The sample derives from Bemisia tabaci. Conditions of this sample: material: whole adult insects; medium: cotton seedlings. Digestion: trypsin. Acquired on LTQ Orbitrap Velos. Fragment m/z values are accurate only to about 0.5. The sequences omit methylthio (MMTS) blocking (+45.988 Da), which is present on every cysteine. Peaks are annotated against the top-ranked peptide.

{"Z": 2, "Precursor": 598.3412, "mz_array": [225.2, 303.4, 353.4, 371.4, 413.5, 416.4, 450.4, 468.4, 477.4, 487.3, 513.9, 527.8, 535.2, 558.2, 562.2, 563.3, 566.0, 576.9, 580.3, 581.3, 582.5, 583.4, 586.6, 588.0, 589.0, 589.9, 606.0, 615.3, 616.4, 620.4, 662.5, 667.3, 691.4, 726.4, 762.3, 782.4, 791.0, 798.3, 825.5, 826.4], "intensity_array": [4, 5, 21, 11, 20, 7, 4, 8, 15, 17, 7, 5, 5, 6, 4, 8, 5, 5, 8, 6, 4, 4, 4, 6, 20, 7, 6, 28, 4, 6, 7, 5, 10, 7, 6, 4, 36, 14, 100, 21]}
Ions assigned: 416.4 y3 +IQR, 487.3 y4 +A, 558.2 y5 +A, 615.3 y6 +G, 825.5 y8 +PL, 413.5 y8 2+, 477.4 y9 2+ +Q, 371.4 b3 +ELQ, 468.4 b4 +P, 225.2 b2-H2O, 450.4 b4-H2O, 563.3 b5-H2O, 620.4 b6-H2O, 691.4 b7-H2O, 762.3 b8-H2O, 616.4 y6 isotope, 826.4 y8 isotope
Likeliest peptide: ELQPLGAAIQR 0.99
PTMs: none
Chemical formula: C52H90N16O16
Theoretical neutral mass: 1194.6721 Da
Precursor mass error: -3.5 ppm
Bonds covered: 7 of 10
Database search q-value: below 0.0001
Taxon: Bemisia tabaci
Measured neutral mass: 1194.668 Da